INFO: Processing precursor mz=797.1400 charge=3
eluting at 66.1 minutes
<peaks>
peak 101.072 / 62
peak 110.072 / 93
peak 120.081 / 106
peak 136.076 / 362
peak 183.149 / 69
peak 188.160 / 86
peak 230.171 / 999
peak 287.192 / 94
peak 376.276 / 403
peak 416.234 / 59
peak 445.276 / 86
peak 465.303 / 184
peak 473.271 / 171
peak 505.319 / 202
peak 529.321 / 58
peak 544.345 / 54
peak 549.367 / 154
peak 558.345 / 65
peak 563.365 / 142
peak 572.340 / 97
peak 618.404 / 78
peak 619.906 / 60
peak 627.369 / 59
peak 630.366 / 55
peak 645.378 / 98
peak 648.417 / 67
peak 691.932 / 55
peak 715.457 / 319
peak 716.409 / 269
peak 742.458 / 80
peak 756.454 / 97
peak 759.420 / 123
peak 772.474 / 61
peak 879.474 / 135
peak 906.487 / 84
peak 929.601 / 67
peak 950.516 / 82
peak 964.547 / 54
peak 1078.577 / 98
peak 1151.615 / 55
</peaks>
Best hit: [TMT6plex]-GWVK[TMT6plex]PVIGSEYPLEK[TMT6plex]
Confidence: fairly high
Chemical formula: C105[13C]12H184N21[15N]3O28 | Theoretical neutral mass: 2388.4026 Da | Mass error: -1.8 ppm | Intensity explained: 65% | Backbone bonds with an ion: 13 of 14 | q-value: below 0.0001 | Source protein: Quinone oxidoreductase (Cryz, P47199) | Location: 295-309 | Species: Mus musculus | Residues whose order the peaks leave open: P5-V6
Annotated peaks: 230.171 whole tag; 376.276 y1; 136.076 Y immonium; 715.457 y4; 505.319 y2; 465.303 b4²⁺; 473.271 b2; 563.365 b6²⁺; 756.454 b10²⁺; 572.340 b3; 287.192 b1; 445.276 a2; 618.404 y3; 648.417 b8²⁺; 929.601 b4; 619.906 b7²⁺; 691.932 b9²⁺; 1151.615 y8; 544.345 a3

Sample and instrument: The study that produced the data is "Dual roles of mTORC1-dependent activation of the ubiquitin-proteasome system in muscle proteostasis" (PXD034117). Species of origin: Mus musculus. Recorded for this sample: material: skeletal muscle. The digestion used trypsin. What were the spectra measured on? Q Exactive HF.